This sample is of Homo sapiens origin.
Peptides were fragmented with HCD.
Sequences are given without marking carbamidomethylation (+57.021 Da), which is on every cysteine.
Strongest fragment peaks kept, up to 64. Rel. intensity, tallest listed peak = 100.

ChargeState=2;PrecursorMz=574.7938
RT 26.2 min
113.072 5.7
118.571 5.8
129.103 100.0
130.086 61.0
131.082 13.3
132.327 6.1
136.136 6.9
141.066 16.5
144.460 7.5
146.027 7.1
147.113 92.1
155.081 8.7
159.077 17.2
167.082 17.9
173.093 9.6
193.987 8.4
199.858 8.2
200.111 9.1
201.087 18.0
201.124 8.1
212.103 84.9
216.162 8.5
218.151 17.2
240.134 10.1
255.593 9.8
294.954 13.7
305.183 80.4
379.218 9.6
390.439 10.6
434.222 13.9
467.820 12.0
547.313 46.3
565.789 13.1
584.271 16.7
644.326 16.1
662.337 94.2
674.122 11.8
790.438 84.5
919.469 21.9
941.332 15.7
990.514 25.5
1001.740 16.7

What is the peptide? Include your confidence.
GTAEKDLESAK
Est. probability: 0.99

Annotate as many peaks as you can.
129.103: y1-H2O | 130.086: y1-NH3 | 131.082: a2 | 141.066: b2-H2O | 147.113: y1 | 155.081: int(TA-H2O) | 159.077: b2 | 173.093: int(TA) | 201.087: int(AE) | 201.124: y2-NH3 | 212.103: b3-H2O | 218.151: y2 | 305.183: y3 | 434.222: y4 | 547.313: y5 | 565.789: precursor-H2O^2 | 584.271: b6-H2O | 644.326: y6-H2O | 662.337: y6 | 790.438: y7 | 919.469: y8 | 990.514: y9

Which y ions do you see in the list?
y1, y2, y3, y4, y5, y6, y7, y8 and y9.

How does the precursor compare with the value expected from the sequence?
With a calculated m/z of 574.7933, the error comes to +0.8 ppm.

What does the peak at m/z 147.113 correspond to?
Peak m/z 147.113 -> y1: the last residue (K), charge 1+.

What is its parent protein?
Rap1 GTPase-GDP dissociation stimulator 1 (RAP1GDS1, P52306), residues 523 to 533.